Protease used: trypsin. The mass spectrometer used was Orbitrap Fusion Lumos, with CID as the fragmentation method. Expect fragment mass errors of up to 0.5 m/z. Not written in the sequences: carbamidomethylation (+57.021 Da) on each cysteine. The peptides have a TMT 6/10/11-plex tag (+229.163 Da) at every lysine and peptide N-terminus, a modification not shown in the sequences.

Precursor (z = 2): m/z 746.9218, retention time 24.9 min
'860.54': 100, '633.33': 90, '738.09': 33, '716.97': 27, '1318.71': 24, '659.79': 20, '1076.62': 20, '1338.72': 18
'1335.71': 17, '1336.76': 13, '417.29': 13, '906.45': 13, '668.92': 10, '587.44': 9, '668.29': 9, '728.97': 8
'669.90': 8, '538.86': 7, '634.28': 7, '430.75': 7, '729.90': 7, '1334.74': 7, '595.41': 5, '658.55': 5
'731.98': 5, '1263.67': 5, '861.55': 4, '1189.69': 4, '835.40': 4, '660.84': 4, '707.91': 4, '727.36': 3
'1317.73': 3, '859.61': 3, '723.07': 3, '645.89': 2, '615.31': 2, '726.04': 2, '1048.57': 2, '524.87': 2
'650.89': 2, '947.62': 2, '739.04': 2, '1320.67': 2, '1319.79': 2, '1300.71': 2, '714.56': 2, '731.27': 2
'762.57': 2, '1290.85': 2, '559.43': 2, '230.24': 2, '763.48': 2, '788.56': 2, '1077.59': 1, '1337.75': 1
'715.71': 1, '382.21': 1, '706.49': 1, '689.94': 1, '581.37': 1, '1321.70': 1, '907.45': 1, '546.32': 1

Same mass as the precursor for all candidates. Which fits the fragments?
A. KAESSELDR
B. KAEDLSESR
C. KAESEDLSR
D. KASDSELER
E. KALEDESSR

D, peptide KASDSELER. Matching b and y ions: 7 for A, 7 for B, 8 for C, 16 for D and 6 for E.

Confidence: confident, 99%
Fragment assignments: [(417.29, "y3"), (430.75, "b4++"), (538.86, "b6++"), (559.43, "a1"), (587.44, "b1"), (595.41, "b7++"), (615.31, "y5-H2O"), (633.33, "y5"), (634.28, "y5 isotope"), (658.55, "b2"), (659.79, "b8++"), (727.36, "b3-H2O"), (738.09, "precursor-H2O++"), (835.40, "y7"), (860.54, "b4"), (861.55, "b4 isotope"), (906.45, "y8"), (907.45, "y8 isotope"), (947.62, "b5"), (1048.57, "a6"), (1076.62, "b6"), (1077.59, "b6 isotope"), (1189.69, "b7"), (1300.71, "b8-H2O"), (1318.71, "b8"), (1319.79, "b8 isotope")]